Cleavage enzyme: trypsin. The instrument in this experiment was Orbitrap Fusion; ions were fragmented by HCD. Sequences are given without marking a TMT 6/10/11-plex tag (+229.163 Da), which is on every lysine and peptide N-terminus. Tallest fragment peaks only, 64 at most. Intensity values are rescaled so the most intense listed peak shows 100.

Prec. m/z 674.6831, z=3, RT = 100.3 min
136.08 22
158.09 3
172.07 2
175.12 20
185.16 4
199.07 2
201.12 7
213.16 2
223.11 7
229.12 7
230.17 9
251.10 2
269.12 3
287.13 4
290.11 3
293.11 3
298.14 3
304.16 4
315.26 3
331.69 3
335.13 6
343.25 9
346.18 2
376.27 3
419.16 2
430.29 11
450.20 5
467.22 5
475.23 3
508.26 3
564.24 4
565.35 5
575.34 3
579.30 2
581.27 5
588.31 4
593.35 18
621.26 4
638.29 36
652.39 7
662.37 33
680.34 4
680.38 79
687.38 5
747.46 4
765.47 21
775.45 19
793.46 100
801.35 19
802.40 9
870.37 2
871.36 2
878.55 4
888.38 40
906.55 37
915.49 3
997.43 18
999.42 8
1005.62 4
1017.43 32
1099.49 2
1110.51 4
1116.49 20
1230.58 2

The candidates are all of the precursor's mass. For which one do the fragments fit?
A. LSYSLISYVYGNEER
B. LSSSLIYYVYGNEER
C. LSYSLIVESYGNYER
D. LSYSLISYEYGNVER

Option C. Tally of matched b and y ions: 9 for A, 4 for B, 16 for C and 9 for D.

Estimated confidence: secure
Peak identities: Y immonium = 136.08, y1-NH3 = 158.09, int(GN) = 172.07, y1 = 175.12, int(IV-CO) = 185.16, int(SL) = 201.12, int(IV) = 213.16, int(SY-CO) = 223.11, int(VE) = 229.12, tag ion = 230.17, int(SY) = 251.10, y2-NH3 = 287.13, int(YE) = 293.11, y2 = 304.16, a1 = 315.26, int(YGN) = 335.13, b1 = 343.25, b2 = 430.29, y3-NH3 = 450.20, y3 = 467.22, y4-NH3 = 564.24, a3 = 565.35, b3-H2O = 575.34, y4 = 581.27, b3 = 593.35, y5-NH3 = 621.26, y5 = 638.29, a4 = 652.39, b4-H2O = 662.37, b4 = 680.38, a5 = 765.47, b5-H2O = 775.45, b5 = 793.46, y6 = 801.35, y7-H2O = 870.37, y7-NH3 = 871.36, a6 = 878.55, y7 = 888.38, b6 = 906.55, y8-H2O = 999.42, b7 = 1005.62, y8 = 1017.43, y9 = 1116.49
Likely also present: YDATSDDLIDVIEGNR (3+), giving y3 = 346.18, y4 = 475.23, b2 = 508.26, b3 = 579.30, y5 = 588.31, b4 = 680.34, y6 = 687.38, y7 = 802.40, y8 = 915.49, b7 = 997.43, b8 = 1110.51